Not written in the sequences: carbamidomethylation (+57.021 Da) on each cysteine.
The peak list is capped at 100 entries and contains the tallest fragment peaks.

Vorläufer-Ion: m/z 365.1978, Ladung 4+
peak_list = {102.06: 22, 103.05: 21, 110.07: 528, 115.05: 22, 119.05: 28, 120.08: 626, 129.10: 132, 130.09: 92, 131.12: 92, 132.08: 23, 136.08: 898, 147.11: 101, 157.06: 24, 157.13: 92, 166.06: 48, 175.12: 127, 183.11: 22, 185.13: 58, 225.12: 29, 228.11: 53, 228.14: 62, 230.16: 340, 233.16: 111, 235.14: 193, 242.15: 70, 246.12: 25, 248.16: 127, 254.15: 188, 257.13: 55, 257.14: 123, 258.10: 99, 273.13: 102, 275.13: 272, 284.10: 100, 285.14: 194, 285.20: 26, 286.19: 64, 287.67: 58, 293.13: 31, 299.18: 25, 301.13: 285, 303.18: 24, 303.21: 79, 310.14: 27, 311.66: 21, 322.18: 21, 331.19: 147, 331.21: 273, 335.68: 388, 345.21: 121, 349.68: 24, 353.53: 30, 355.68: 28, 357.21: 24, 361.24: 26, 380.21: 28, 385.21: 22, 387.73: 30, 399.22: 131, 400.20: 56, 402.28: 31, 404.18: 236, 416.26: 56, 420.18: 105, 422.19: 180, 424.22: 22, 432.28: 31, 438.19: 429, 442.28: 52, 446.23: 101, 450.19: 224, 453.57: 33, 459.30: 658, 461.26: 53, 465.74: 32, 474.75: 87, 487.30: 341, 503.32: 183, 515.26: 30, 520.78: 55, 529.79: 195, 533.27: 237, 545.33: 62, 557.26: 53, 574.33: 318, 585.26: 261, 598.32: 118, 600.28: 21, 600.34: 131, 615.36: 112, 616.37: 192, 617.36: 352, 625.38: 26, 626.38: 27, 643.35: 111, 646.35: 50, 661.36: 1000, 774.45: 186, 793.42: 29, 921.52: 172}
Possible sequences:
- VYHHFISDGVRK (prob. 0.99)
Calculated monoisotopic mass: 1456.7575 Da
Precursor error: +3.1 ppm
Bonds covered: 11 of 11
Protein: Complement C3 (C3, P01024)
Location: 916-927
Neutral mass: 1456.762 Da
Annotation: 147.11: y1, 303.21: y2, 402.28: y3, 459.30: y4, 230.16: y4²⁺, 574.33: y5, 287.67: y5²⁺, 661.36: y6, 331.19: y6²⁺, 774.45: y7, 387.73: y7²⁺, 921.52: y8, 461.26: y8²⁺, 529.79: y9²⁺, 353.53: y9³⁺, 598.32: y10²⁺, 453.57: y11³⁺, 400.20: b3, 129.10: y1-H2O, 130.09: y1-NH3, 285.20: y2-H2O, 286.19: y2-NH3, 442.28: y4-NH3, 643.35: y6-H2O, 322.18: y6-H2O²⁺, 520.78: y9-H2O²⁺, 235.14: a2, 257.14: int(HF-CO), 273.13: int(YH-CO), 275.13: int(HH), 285.14: int(HF), 301.13: int(YH), 422.19: int(HHF), 438.19: int(YHH), 585.26: int(YHHF), 110.07: Imm-H, 120.08: Imm-F, 136.08: Imm-Y

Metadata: Organism: Homo sapiens. Recorded for this sample: material: stimulated saliva; extract: LysC and trypsin digest; method: nano-LC C18 reversed phase, Q Exactive HF, top12 DDA HCD. Fragmentation: HCD.